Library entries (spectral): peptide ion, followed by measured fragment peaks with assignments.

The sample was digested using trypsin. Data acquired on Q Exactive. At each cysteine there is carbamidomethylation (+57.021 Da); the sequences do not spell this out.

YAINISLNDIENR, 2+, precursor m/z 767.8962
1557.513[36]
1300.670[46] [y11]
1188.592[140]
1187.606[377] [y10]
1170.581[108] [y10-NH3]
1169.603[44] [y10-H2O]
1074.530[111]
1073.551[264] [y9]
973.318[93]
960.472[999] [y8]
942.455[55] [y8-H2O]
873.437[207] [y7]
791.392[34]
760.358[171] [y6]
751.267[31]
729.424[45]
646.309[59] [y5]
575.317[49] [b5]
547.310[27]
531.289[313] [y4]
530.290[28]
483.440[32]
462.234[74] [b4]
434.236[37] [a4]
430.190[27] [internal SLND]
417.203[40]
406.138[27]
363.099[25]
348.190[55] [b3]
341.218[22] [internal INI]
303.170[45]
299.171[87] [internal AIN]
297.154[25]
289.160[197] [y2]
287.105[32]
275.173[30]
272.135[71] [y2-NH3]
235.107[521] [b2]
229.117[22] [internal DI]
228.134[283] [internal IN]
227.100[23]
207.113[469] [a2]
203.067[20]
201.123[47] [internal IS]
201.086[19]
200.139[154] [internal IN-CO]
185.129[92] [internal AI]
183.113[40] [internal IS-H2O]
175.119[182] [y1]
158.093[34] [y1-NH3]
157.134[69] [internal AI-CO]
147.113[89]
143.117[24]
136.075[516] [immonium Y]
130.086[98]
129.102[126]
120.081[212]
104.053[37]
101.071[23]
Confidence in the match: high, 99%

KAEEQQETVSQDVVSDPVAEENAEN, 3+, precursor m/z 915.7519
1774.812[75]
1773.790[33]
1683.738[39]
1572.767[44]
1551.173[113]
1472.690[126] [b13]
1454.661[38]
1373.618[595] [b12]
1355.589[179]
1258.595[42] [b11]
1130.539[189] [b10]
1112.520[60] [b10-H2O]
1043.502[999] [b9]
1025.497[326] [b9-H2O]
1012.452[53]
1008.468[51]
995.442[34]
972.427[149] [y9]
955.401[62] [y9-NH3]
944.432[340] [b8]
926.422[305] [b8-H2O]
913.393[95]
843.384[305] [b7]
826.364[138] [b7-NH3]
728.309[40]
714.346[108] [b6]
711.330[135]
697.313[38] [b6-NH3]
644.253[45]
640.295[45] [internal PVAEEN]
599.269[53]
586.283[53] [b5]
529.263[43]
526.253[116] [internal PVAEE]
517.263[116]
515.211[166] [internal EEQQ]
512.235[41]
472.721[41] [b8++]
470.224[48]
458.225[61] [b4]
444.173[109] [internal AEEN]
440.215[50] [b4-H2O]
430.194[148] [internal VSQD]
426.162[68]
402.200[40]
397.209[122] [internal PVAE]
355.125[39]
347.102[91]
331.125[403] [internal SQD]
330.129[39] [internal AEE]
315.130[87] [y3-H2O]
314.098[101]
312.156[47] [b3-NH3]
297.121[35]
268.166[78] [internal PVA]
262.103[50] [y2]
258.109[40] [internal EQ]
256.093[42]
244.093[224] [y2-H2O]
227.067[146]
226.082[68]
216.098[122] [internal SQ]
201.087[90] [internal AE]
197.126[58]
Confidence in the match: high, 99%